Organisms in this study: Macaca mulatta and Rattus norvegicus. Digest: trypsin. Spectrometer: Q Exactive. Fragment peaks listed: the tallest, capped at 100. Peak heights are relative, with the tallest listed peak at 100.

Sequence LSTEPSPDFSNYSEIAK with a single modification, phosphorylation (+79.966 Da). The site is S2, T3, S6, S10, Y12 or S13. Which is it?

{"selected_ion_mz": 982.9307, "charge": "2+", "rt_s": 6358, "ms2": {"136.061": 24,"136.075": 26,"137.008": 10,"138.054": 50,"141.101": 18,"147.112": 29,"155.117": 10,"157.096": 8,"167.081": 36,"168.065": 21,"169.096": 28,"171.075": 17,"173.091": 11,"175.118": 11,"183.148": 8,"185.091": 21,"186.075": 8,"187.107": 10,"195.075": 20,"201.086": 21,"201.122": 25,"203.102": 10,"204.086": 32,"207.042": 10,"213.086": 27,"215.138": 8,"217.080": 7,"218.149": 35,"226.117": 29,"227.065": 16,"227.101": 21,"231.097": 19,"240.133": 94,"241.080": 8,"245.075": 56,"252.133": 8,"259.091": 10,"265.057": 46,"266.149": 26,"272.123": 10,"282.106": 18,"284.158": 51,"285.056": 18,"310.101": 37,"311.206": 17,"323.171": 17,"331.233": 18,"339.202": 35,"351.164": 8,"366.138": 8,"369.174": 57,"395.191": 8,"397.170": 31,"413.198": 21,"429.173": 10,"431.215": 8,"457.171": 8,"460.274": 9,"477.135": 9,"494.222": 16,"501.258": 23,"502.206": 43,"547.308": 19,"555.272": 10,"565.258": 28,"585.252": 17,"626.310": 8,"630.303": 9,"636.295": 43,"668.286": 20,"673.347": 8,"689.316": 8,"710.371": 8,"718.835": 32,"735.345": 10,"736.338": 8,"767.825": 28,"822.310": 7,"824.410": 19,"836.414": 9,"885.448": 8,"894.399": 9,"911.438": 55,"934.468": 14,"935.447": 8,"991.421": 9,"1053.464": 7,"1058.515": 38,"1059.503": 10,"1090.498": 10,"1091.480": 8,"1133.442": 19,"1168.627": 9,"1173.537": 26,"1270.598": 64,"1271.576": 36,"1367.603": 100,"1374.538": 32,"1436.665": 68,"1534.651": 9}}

Take b4 at 431.215, y13^2 at 767.825 and y13 at 1534.651: this evidence fits S6 and not T3. S6, not S2, is consistent with b4 at 431.215, y13^2 at 767.825 and y13 at 1534.651. There is a fit between y8 at 911.438, y9 at 1058.515 and y11 at 1270.598 and S6, and none between y8 at 911.438, y9 at 1058.515 and y11 at 1270.598 and S10. The site of modification is S6; the peptide is LSTEPS[Phospho]PDFSNYSEIAK.

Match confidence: high
What each peak is: immonium Y at 136.08 | y1 at 147.11 | b2 at 201.12 | y2 at 218.15 | b3-H2O at 284.16 | y3 at 331.23 | b4-H2O at 413.20 | b4 at 431.22 | y4 at 460.27 | internal PS[Phospho]PD at 477.14 | y5 at 547.31 | y6 at 710.37 | y13-H3PO4^2 at 718.84 | y13^2 at 767.83 | y7 at 824.41 | y8 at 911.44 | y9 at 1058.52 | y10 at 1173.54 | y11 at 1270.60 | y13-H3PO4 at 1436.67 | y13 at 1534.65